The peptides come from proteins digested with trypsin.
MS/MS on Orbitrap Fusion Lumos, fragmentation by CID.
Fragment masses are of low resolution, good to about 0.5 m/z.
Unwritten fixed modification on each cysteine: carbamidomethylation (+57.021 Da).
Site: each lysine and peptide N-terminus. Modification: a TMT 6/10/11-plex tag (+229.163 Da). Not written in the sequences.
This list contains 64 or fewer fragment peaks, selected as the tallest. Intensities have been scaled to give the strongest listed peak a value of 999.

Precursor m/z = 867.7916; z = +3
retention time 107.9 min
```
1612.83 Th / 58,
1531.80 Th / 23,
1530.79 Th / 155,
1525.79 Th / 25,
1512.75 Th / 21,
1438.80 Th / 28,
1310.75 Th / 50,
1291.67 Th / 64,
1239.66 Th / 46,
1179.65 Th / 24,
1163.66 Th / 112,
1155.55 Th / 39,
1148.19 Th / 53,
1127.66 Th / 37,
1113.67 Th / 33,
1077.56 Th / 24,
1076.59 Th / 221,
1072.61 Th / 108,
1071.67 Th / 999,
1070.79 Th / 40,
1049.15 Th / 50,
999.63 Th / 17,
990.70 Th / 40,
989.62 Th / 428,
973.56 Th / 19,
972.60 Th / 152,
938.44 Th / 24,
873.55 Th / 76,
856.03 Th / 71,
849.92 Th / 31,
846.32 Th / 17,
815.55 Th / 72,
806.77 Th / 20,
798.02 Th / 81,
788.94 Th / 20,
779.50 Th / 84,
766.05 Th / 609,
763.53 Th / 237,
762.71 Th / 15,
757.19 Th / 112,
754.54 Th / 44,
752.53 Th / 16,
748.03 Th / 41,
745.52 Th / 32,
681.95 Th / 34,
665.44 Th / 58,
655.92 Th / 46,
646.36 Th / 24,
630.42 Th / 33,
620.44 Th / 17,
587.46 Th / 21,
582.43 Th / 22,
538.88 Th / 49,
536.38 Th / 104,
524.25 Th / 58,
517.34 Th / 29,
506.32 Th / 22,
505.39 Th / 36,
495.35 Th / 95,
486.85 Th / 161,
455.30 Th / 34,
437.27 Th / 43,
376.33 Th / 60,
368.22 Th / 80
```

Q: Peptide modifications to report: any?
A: No reportable modification.

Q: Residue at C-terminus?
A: It is lysine (K).

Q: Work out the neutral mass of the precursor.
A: Result 2600.353 Da; calc: (m/z − 1.00728) × 3.

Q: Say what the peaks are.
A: 376.33: y1, 486.85: b7++, 495.35: y6++, 505.39: y2, 517.34: b3, 536.38: b8++, 538.88: y7++, 582.43: y8++, 630.42: b4, 646.36: y9++, 655.92: b11++, 665.44: y3, 681.95: y10++, 745.52: b5, 754.54: b13-H2O++, 757.19: y12-H2O++, 763.53: b13++, 766.05: y12++, 779.50: y4, 798.02: b14-H2O++, 815.55: y13++, 873.55: b6, 972.60: b7, 973.56: b7 M+1, 989.62: y6, 990.70: y6 M+1, 1049.15: b18++, 1071.67: b8, 1072.61: b8 M+1, 1076.59: y7, 1077.56: y7 M+1, 1113.67: b19++, 1163.66: y8, 1239.66: b10, 1291.67: y9, 1310.75: b11, 1438.80: b12, 1525.79: b13, 1530.79: y12, 1531.80: y12 M+1, 1612.83: b14

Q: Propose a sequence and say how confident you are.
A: {"ASEIDQVVPAAQSSPINCEK": 0.99}

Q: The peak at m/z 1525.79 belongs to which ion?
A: At m/z 1525.79: b13, corresponding to the first 13 residues (ASEIDQVVPAAQS), charge 1+.

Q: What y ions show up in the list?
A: y1, y2, y3, y4, y6, y7, y8, y9, y10, y12 and y13.

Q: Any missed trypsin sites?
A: None.